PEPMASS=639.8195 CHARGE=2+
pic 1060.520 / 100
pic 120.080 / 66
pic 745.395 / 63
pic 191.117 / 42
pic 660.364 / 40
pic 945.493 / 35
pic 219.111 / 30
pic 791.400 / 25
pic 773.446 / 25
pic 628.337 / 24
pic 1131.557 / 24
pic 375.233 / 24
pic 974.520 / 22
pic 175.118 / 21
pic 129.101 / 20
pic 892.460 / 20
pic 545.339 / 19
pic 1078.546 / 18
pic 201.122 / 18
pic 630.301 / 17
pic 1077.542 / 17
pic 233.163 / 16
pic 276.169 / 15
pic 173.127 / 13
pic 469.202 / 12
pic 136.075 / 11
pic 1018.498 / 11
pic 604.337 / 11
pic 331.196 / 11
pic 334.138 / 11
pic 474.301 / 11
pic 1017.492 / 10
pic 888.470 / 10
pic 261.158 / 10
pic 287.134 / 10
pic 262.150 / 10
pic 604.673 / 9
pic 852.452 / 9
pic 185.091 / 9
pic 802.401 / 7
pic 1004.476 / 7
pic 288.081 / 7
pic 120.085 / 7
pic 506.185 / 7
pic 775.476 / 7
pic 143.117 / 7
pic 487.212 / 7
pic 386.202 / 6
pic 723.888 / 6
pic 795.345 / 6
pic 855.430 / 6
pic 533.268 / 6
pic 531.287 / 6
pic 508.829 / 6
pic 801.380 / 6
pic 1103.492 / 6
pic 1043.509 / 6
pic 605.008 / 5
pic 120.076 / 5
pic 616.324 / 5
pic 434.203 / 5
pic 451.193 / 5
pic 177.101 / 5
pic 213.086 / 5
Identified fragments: y1 +R 175.118, y2 +S 262.150, y3 +L 375.233, y4 +V 474.301, y5 +A 545.339, y6 +D 660.364, y7 +L 773.446, y8 +D 888.470, y9 +G 945.493, y10 +D 1060.520, y11 +A 1131.557, b2 +FA 219.111, b3 +D 334.138, b5 +GD 506.185, a2 191.117, internal-LS-CO 173.127, internal-LS 201.122, internal-DGD 288.081, Imm-F 120.080
Plausible peptides:
1. FADGDLDAVLSR 99%
Modifications: none; Chemical formula: C55H87N15O20; Intensity explained: 50%; Cleavages seen: 11 of 11; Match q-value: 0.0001; Taxon: Homo sapiens; Neutral mass: 1277.624 Da; Residues whose order the peaks leave open: none
Further peaks fit a co-eluting peptide: IFNTWLGDPSK/2 at m/z 639.33, with b2 261.158, y3 331.196, y6 616.324, y7 802.401, y9 1017.492

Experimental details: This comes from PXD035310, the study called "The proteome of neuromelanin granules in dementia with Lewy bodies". Sample: Homo sapiens. Exploratory study of the proteome of neuromelanin granules and the surrounding substantia nigra tissue, isolated by laser microdissection from post-mortem brains of dementia with Lewy bodies cases and healthy controls. Global label-free data-dependent proteomics was validated by targeted parallel reaction monitoring. The digest was prepared with trypsin. Instrument = Orbitrap Fusion Lumos; fragmentation = HCD.